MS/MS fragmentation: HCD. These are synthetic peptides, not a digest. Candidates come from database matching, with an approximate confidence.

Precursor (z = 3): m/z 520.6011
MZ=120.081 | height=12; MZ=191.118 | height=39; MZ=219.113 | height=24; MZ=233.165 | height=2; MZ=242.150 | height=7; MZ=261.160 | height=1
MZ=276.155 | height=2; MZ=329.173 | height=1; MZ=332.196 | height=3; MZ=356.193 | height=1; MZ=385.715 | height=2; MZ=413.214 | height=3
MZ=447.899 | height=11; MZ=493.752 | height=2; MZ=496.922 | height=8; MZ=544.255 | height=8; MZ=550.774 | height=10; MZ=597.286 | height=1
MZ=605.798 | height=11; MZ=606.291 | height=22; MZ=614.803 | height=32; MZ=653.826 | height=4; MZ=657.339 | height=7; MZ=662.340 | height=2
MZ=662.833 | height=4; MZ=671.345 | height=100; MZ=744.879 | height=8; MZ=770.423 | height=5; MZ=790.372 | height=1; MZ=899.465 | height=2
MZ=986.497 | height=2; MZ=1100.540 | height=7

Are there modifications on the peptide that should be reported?
No reportable modification.

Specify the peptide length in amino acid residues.
Residues: 13.

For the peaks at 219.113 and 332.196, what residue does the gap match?
They sit 113.083 apart, and that matches leucine or isoleucine (L/I) (residue mass 113.084).

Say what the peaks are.
276.155 y2
413.214 y3
544.255 y4
657.339 y5
329.173 y5^2+
770.423 y6
385.715 y6^2+
899.465 y7
986.497 y8
493.752 y8^2+
1100.540 y9
550.774 y9^2+
614.803 y10^2+
671.345 y11^2+
447.899 y11^3+
744.879 y12^2+
496.922 y12^3+
219.113 b2
332.196 b3
790.372 b7
605.798 y10-H2O^2+
606.291 y10-NH3^2+
662.340 y11-H2O^2+
662.833 y11-NH3^2+
191.118 a2
233.165 internal FI-CO
242.150 internal IQ
261.160 internal FI
356.193 internal IQN
120.081 Imm-F

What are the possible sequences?
AFIQNSELIMHEK - 99%